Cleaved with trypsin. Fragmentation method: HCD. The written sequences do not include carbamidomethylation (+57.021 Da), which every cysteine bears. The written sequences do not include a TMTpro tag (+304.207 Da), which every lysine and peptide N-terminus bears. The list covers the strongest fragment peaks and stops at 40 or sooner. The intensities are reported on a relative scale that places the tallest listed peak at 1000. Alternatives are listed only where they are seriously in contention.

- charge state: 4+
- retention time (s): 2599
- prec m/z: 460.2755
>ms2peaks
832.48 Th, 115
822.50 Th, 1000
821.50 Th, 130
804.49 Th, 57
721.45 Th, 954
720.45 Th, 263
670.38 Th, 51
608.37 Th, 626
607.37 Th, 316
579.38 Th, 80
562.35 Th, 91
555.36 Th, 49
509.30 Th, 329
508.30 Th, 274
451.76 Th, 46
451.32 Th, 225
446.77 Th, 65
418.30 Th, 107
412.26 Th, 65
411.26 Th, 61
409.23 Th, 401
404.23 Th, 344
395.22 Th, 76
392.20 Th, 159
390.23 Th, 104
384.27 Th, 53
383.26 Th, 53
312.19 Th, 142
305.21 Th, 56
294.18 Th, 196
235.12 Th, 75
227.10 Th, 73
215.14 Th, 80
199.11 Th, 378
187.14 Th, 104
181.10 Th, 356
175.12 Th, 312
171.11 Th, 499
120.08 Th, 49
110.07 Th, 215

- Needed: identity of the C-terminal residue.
  Lysine (K)

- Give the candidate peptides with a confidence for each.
  IHN(deam)HLPEIQK, probability 99%

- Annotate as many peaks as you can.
  b4++ (404.23), y1 (451.32), H immonium (110.07), b1 (418.30), y2-NH3 (562.35), y2 (579.38), b4-H2O++ (395.22), cleaved tag (305.21), b3 (670.38), b2 (555.36), b5-H2O++ (451.76)